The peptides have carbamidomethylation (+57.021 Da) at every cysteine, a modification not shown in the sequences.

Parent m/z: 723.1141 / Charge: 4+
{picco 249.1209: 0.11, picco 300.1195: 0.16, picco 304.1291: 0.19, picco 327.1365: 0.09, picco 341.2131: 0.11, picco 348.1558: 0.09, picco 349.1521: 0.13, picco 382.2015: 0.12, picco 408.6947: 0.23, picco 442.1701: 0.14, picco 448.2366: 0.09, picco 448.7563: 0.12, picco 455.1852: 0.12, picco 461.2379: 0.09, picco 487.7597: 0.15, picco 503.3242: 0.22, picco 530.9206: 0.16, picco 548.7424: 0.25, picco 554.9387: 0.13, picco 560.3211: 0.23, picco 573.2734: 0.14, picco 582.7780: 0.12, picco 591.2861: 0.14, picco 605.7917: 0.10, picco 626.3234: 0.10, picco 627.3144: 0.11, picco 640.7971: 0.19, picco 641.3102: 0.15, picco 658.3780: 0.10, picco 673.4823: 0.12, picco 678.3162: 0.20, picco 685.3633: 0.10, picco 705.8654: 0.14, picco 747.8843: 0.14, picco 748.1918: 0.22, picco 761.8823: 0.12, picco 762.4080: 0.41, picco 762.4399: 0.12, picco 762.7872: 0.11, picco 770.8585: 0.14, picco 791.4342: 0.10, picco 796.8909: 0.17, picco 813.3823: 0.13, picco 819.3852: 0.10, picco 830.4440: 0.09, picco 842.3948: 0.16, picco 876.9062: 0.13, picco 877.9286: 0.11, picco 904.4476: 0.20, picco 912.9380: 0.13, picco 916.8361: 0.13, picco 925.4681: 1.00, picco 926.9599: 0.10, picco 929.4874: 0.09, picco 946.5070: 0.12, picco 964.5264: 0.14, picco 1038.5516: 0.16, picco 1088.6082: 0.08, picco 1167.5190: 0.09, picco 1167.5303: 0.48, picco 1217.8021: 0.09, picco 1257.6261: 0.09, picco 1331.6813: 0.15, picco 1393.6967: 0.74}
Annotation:
- 560.3211: y5
- 762.4080: y7 +TT
- 925.4681: y8 +Y
- 1038.5516: y9 +L
- 548.7424: b10²⁺
- 1167.5303: b11 +A
- 640.7971: b12²⁺ +L
- 1393.6967: b13 +I
- 876.9062: b16²⁺ +QCA
- 796.8909: y14-NH3²⁺
- 591.2861: b5-H2O
- 678.3162: b6-H2O
Sequence: HDDKLSEDVGALIQCAVLYTTISGQR - 0.90
Backbone bonds with an ion: 9 of 25
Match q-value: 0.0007
Taxon: Mus musculus
Residues whose order the peaks leave open: H1-G10, Q14-A16, I22-R26

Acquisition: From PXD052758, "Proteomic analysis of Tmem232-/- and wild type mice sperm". The analysed material came from Mus musculus. Sample details: material: sperm from caudal epididymis; time: 8 weeks old; multiplexed genotypes: Tmem232 knockout and wild type. Protein cleavage by trypsin. The instrument in this experiment was timsTOF Pro. These are deconvoluted peaks, so an ion of higher charge, the precursor included, can appear at its 1+ m/z.